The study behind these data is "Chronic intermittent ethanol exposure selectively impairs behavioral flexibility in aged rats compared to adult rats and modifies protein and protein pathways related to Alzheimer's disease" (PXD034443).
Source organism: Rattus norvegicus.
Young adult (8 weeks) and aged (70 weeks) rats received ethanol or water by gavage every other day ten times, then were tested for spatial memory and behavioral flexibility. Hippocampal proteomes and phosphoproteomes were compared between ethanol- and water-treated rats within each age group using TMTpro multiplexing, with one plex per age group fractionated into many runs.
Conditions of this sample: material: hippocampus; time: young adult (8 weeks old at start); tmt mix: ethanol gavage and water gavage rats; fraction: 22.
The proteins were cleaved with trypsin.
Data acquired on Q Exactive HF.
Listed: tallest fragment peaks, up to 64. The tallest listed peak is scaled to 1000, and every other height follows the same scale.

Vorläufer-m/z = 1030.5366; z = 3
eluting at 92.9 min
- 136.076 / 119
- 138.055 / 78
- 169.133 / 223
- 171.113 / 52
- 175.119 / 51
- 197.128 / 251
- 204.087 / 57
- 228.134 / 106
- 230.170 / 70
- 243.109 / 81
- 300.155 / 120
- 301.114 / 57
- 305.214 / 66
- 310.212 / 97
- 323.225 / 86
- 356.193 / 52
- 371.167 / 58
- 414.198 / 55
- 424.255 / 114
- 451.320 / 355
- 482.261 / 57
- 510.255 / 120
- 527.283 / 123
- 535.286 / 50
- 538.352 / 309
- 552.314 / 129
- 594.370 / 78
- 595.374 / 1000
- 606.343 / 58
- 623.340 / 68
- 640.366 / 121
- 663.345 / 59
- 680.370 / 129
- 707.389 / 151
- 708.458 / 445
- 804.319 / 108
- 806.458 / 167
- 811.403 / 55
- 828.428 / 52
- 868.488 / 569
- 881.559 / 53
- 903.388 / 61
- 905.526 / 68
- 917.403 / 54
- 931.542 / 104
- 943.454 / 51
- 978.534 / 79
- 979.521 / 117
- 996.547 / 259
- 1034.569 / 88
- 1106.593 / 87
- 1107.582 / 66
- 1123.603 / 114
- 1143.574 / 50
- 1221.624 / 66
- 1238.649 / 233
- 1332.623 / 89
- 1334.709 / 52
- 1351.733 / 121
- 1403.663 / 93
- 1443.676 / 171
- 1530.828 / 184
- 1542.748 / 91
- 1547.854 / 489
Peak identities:
m/z 169.133: internal VP-28
m/z 171.113: b2
m/z 197.128: internal VP
m/z 228.134: internal LN
m/z 243.109: internal NQ
m/z 300.155: b3
m/z 301.114: internal GNE
m/z 305.214: whole tag
m/z 310.212: internal PVL
m/z 356.193: internal LNQ
m/z 371.167: internal NQQ
m/z 414.198: internal GELN
m/z 424.255: internal PVLN
m/z 451.320: y1
m/z 510.255: b5-17
m/z 527.283: b5
m/z 538.352: y2
m/z 552.314: internal PVLNQ
m/z 595.374: y3
m/z 623.340: b6-17
m/z 640.366: b6
m/z 680.370: internal PVLNQQ
m/z 708.458: y4
m/z 811.403: b8-17
m/z 828.428: b8
m/z 868.488: y5
m/z 943.454: b9
m/z 978.534: y6-18
m/z 979.521: y6-17
m/z 996.547: y6
m/z 1106.593: y7-18
m/z 1107.582: y7-17
m/z 1143.574: b11
m/z 1221.624: y8-17
m/z 1238.649: y8
m/z 1334.709: y9-17
m/z 1351.733: y9
m/z 1443.676: b14
m/z 1530.828: y11-17
m/z 1542.748: b15
m/z 1547.854: y11
Candidates:
* LGELNIGMDSLGNEVPVLNQQC[Carbamidomethyl]LGSK[TMTpro] (0.99)
Mods: carbamidomethylation on C22 and a TMTpro tag on K26; Explained intensity: 78%; Bonds covered: 17 of 25; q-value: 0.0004; Protein match: WD repeat domain 47 (Wdr47, G3V9M3); Protein's organism: Rattus norvegicus; Observed mass: 3088.588 Da